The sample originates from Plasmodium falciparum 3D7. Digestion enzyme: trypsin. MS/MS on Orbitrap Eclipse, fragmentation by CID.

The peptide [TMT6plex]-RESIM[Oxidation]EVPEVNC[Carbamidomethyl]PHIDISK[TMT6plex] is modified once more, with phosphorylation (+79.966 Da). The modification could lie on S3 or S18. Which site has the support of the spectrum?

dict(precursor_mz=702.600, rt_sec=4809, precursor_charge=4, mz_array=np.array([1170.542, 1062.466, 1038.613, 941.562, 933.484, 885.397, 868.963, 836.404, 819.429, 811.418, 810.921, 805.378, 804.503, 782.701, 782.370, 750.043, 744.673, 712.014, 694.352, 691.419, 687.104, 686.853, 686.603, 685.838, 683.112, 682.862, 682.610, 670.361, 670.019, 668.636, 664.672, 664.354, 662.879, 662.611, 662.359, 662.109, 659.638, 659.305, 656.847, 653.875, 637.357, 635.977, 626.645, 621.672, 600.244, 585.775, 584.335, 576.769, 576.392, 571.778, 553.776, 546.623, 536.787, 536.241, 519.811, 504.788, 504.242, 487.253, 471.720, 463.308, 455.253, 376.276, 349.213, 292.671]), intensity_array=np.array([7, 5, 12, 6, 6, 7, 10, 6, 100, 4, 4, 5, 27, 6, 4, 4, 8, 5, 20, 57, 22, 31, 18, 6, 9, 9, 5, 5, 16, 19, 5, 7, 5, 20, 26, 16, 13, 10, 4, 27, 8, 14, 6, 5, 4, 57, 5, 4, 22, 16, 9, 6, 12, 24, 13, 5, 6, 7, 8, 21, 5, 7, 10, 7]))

The modification must be on S3, not on S18, to fit b7++ at 585.775, y4 at 691.419 and y12++ at 819.429. The site of modification is S3; the peptide is [TMT6plex]-RES[Phospho]IM[Oxidation]EVPEVNC[Carbamidomethyl]PHIDISK[TMT6plex].

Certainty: high
Assignments: 376.276 y1 | 463.308 y2 | 576.392 y3 | 691.419 y4 | 804.503 y5 | 941.562 y6 | 1038.613 y7 | 519.811 y7++ | 656.847 y9++ | 819.429 y12++ | 546.623 y12+++ | 868.963 y13++ | 933.484 y14++ | 471.720 b5++ | 536.241 b6++ | 1170.542 b7 | 585.775 b7++ | 805.378 b11++ | 885.397 b12++ | 668.636 b14+++ | 744.673 b16+++ | 782.370 b17+++ | 810.921 y12-NH3++ | 584.335 b3-H3PO4 | 292.671 b3-H3PO4++ | 349.213 b4-H3PO4++ | 487.253 b6-H3PO4++ | 536.787 b7-H3PO4++ | 576.769 b7-H2O++ | 836.404 b12-H3PO4++ | 686.603 parent-CH4SO++++ | 600.244 int. PEVNC[Carbamidomethyl] | 686.853 parent-CH4SO++++ isotope | 687.104 parent-CH4SO++++ 2nd isotope | 782.701 b17+++ isotope | 811.418 y12-NH3++ isotope